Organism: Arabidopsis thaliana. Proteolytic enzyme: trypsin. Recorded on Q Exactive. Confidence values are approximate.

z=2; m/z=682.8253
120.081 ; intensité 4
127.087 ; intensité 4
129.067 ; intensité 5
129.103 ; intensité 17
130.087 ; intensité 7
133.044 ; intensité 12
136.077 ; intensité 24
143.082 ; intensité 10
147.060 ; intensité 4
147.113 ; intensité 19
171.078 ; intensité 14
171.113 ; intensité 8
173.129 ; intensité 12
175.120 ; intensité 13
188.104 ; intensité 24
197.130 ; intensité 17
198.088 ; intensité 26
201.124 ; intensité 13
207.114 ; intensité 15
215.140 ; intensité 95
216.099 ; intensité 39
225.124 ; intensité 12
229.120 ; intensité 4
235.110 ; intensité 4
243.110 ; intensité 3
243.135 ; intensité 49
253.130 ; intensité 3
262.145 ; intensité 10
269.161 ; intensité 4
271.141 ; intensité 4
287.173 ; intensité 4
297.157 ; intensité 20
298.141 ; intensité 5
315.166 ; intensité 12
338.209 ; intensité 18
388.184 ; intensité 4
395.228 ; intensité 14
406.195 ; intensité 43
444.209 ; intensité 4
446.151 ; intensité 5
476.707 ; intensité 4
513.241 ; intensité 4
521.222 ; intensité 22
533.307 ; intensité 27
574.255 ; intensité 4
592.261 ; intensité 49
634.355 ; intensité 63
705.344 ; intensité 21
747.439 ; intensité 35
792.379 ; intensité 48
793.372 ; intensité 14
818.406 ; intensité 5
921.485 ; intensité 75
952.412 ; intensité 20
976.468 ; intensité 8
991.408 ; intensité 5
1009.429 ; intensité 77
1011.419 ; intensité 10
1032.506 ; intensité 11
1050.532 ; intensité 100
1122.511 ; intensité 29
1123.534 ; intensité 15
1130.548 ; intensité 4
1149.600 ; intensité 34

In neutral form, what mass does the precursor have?
The calculation (m/z − 1.00728) × 2 returns 1363.636 Da.

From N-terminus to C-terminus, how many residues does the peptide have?
Length: 13 residues.

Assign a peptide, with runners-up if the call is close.
* ELLGC(+57.02)SIADGSDK 0.99

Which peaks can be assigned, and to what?
m/z 129.103: y_1-H2O
m/z 130.087: y_1-NH3
m/z 133.044: C(cam) immonium
m/z 147.113: y_1
m/z 171.113: int LG
m/z 173.129: int SI-CO
m/z 201.124: int SI
m/z 215.140: a_2
m/z 225.124: b_2-H2O
m/z 243.135: b_2
m/z 262.145: y_2
m/z 338.209: b_3-H2O
m/z 388.184: y_4-H2O
m/z 395.228: b_4-H2O
m/z 406.195: y_4
m/z 476.707: y_9²⁺
m/z 521.222: y_5
m/z 574.255: y_6-H2O
m/z 592.261: y_6
m/z 705.344: y_7
m/z 792.379: y_8
m/z 952.412: y_9
m/z 991.408: y_10-H2O
m/z 1009.429: y_10
m/z 1122.511: y_11

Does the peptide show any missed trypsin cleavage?
There are none.

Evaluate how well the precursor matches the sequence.
The theoretical m/z is 682.8217, which gives an error of +5.2 ppm.

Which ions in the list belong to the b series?
b2.

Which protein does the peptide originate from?
Aminopeptidase M1 (APM1, Q8VZH2), residues 517 to 529 (other genes whose proteins hold it: 1).